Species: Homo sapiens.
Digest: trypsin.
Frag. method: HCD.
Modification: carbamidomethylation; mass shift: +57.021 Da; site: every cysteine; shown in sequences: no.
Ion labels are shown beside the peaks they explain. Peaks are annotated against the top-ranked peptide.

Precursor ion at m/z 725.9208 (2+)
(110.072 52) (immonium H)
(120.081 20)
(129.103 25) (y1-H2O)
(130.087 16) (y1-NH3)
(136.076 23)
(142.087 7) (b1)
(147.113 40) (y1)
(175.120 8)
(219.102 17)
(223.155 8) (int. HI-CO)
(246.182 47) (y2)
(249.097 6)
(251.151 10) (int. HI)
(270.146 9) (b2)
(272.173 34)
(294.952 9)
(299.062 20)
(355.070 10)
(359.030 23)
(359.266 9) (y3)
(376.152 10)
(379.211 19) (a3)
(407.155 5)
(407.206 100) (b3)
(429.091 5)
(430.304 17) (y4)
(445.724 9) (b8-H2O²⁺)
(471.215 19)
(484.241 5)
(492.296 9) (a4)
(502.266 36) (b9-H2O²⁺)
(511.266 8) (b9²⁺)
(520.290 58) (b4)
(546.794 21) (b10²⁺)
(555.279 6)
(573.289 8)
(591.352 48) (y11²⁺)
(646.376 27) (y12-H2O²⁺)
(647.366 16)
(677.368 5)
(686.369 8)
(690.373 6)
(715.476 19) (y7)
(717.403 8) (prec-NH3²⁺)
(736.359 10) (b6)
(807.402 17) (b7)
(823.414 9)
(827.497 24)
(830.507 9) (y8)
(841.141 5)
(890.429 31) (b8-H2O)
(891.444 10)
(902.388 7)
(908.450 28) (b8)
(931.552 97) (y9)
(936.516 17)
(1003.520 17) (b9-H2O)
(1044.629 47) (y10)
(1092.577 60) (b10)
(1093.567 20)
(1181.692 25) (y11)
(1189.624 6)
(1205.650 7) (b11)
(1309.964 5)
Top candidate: [Acetyl]-VQHITDATLAIVK, probability 0.99
Monoisotopic mass: 1449.8191 Da; Error: +5.5 ppm; Share of listed intensity explained: 72%; Backbone bonds with an ion: 12 of 12; Source protein: Acylglycerol kinase, mitochondrial (AGK, Q53H12); Position in protein: 172-184; Order not shown by the fragments: none